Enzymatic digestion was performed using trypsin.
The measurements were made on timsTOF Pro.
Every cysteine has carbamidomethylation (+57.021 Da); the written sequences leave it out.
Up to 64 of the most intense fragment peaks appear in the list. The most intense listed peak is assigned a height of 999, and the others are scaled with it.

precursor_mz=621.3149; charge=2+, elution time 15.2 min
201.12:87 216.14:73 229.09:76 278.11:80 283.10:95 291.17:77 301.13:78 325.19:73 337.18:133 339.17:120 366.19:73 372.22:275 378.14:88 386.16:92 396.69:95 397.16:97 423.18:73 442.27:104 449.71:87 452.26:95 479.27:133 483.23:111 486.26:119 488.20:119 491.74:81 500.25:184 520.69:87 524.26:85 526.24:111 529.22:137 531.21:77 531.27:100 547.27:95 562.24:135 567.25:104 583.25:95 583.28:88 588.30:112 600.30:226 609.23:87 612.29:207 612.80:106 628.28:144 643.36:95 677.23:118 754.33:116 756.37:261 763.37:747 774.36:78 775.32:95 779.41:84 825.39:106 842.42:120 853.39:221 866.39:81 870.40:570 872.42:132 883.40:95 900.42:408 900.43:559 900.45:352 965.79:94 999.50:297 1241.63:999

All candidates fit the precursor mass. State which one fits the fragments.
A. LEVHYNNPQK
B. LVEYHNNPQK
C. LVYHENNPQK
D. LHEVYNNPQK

A, namely LEVHYNNPQK.

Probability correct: 0.99
Peak labels: y3 (372.22) | y4 (486.26) | y8-NH3²⁺ (491.74) | y8²⁺ (500.25) | internal HYNN (529.22) | y5-NH3 (583.28) | y5 (600.30) | p-NH3²⁺ (612.80) | b6 (756.37) | y6 (763.37) | b7-NH3 (853.39) | b7 (870.40) | y7-NH3 (883.40) | y7 (900.43) | y8 (999.50)